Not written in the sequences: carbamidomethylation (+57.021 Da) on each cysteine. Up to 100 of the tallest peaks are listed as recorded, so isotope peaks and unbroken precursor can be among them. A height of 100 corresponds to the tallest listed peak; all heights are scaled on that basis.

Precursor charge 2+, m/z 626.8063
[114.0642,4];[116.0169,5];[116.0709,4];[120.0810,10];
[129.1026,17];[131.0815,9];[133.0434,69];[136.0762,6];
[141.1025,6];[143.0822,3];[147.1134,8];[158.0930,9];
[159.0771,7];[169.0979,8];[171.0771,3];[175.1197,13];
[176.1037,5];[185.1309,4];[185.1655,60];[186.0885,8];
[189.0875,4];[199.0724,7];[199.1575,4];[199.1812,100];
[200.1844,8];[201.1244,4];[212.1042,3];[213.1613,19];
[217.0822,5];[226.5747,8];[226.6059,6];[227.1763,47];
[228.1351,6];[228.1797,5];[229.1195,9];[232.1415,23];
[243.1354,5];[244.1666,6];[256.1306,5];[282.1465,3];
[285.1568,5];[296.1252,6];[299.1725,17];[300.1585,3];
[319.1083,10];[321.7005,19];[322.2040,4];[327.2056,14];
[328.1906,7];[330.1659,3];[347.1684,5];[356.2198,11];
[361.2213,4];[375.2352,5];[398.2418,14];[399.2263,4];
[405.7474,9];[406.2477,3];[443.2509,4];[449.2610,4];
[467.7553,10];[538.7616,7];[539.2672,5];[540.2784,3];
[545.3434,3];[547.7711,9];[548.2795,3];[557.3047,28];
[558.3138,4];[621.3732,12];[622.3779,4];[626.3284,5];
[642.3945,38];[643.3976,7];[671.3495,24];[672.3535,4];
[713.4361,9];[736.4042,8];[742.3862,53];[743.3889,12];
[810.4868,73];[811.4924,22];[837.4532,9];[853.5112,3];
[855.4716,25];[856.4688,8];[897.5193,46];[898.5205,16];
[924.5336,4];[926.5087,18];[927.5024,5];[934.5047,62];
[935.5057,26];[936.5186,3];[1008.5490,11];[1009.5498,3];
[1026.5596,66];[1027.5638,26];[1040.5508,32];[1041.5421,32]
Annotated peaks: y1 +R 175.1197; y3 +SV 361.2213; y5 +FL 621.3732; y6 +D 736.4042; y7 +T 837.4532; y8 +P 934.5047; y8(2+) 467.7553; y9(2+) +C 547.7711; b2 +SA 159.0771; b3 +C 319.1083; y1-17 158.0930; y9-18(2+) 538.7616; a2 131.0815; immonium F 120.0810; immonium C(cam) 133.0434; y9-18(2+) 13C 539.2672; y5 13C 622.3779; y8 13C 935.5057
Putative peptide: SACPTDFLSVR
Confidence: 0.90
Modified residues: only the fixed ones
Formula: C53H85N15O18S
Monoisotopic mass: 1251.5918 Da
Precursor error: +5.0 ppm
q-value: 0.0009
Protein match: Photosystem I iron-sulfur center (psaC, P62090)
Location: 56-66
Neutral mass: 1251.598 Da
Specificity: one end was not made by the enzyme

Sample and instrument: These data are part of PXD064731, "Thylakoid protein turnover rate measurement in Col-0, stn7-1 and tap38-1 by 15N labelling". Sample source (organism): Arabidopsis thaliana. The study asks how state transitions affect thylakoid protein turnover in Arabidopsis. In vivo 15N labelling was used to measure turnover rates in wild type Col-0 and in stn7-1 and tap38-1 knockout mutants, which are locked in State I and State II respectively. Only two wild-type runs, at labelling time points T0 and T1, are present here. Experimental condition: strain: Col-0; genotype: wild type; treatment: 15N metabolic labelling. The digesting enzyme was trypsin. The spectra come from Orbitrap Exploris 240, and fragmentation was by HCD.